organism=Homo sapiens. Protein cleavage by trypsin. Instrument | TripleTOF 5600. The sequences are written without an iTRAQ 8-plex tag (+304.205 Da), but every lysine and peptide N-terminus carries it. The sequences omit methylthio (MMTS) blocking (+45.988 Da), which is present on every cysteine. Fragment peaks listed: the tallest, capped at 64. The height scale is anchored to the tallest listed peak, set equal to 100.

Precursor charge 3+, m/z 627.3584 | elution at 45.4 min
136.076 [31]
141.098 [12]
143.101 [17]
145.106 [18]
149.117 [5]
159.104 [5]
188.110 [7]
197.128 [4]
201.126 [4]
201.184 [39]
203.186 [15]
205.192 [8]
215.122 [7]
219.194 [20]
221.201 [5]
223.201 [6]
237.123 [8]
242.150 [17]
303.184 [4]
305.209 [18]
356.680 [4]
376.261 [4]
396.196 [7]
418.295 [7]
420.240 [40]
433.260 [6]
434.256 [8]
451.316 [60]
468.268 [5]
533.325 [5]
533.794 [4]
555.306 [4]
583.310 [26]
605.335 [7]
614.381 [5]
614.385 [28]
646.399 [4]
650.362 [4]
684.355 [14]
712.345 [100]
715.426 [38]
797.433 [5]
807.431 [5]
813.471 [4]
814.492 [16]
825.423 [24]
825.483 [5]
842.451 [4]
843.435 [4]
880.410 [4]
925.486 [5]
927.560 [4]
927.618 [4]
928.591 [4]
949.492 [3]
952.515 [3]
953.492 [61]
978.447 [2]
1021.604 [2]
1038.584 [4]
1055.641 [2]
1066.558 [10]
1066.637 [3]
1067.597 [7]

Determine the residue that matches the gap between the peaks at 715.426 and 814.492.
The gap amounts to 99.066; the matching residue is valine (V) at residue mass 99.068.

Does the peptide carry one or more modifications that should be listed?
No reportable modification.

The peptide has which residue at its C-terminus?
Lysine (K)

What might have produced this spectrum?
DYELQLVTYK
Confidence in the match: 99%

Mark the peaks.
136.08 (imm. Y) | 242.15 (int(LQ)) | 420.24 (b1+) | 433.26 (y8+++) | 451.32 (y1+) | 555.31 (a2+) | 583.31 (b2+) | 614.38 (y2+) | 684.36 (a3+) | 712.35 (b3+) | 715.43 (y3+) | 797.43 (a4+) | 807.43 (b4-H2O+) | 814.49 (y4+) | 825.42 (b4+) | 925.49 (a5+) | 953.49 (b5+) | 1055.64 (y6+) | 1066.56 (b6+)